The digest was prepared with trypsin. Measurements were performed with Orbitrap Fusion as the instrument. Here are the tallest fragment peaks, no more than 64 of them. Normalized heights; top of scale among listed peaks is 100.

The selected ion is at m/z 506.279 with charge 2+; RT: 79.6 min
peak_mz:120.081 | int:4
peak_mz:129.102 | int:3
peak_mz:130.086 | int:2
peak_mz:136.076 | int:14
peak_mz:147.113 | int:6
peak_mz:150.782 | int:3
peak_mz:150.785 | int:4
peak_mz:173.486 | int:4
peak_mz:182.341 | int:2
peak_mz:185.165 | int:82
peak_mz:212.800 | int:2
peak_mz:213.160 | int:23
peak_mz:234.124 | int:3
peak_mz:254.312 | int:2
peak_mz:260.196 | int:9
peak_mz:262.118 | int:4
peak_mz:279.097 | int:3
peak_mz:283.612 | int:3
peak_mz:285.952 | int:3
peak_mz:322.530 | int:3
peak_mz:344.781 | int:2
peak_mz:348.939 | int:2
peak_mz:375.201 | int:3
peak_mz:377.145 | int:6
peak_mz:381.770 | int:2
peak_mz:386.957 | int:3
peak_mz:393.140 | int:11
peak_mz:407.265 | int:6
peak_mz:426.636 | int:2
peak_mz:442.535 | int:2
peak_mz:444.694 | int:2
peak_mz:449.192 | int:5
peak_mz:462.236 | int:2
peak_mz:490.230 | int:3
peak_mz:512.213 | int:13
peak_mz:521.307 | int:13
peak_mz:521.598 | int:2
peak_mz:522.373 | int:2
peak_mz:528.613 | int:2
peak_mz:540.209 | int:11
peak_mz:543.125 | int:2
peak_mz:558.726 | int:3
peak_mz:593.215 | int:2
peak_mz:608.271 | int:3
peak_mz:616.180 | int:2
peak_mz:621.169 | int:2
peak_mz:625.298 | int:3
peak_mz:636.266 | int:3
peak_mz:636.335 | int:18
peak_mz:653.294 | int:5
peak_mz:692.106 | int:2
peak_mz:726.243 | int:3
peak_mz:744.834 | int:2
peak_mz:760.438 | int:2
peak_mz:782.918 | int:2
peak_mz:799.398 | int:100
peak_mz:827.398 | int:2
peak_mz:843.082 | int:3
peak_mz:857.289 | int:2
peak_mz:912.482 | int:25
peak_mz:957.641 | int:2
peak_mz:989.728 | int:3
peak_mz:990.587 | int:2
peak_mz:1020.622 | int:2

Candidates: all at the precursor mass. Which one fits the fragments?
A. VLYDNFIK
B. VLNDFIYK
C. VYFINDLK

A
b and y ion matches: 8 for A, 4 for B and 3 for C.

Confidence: 99%
Identified fragments:
120.08,imm F
129.10,y1-18
130.09,y1-17
136.08,imm Y
147.11,y1
185.17,a2
213.16,b2
234.12,int. NF-28
260.20,y2
262.12,int. NF
279.10,int. YD
375.20,int. NFI
377.15,int. DNF
393.14,int. YDN
407.27,y3
490.23,int. DNFI
521.31,y4
540.21,int. YDNF
636.34,y5
799.40,y6
912.48,y7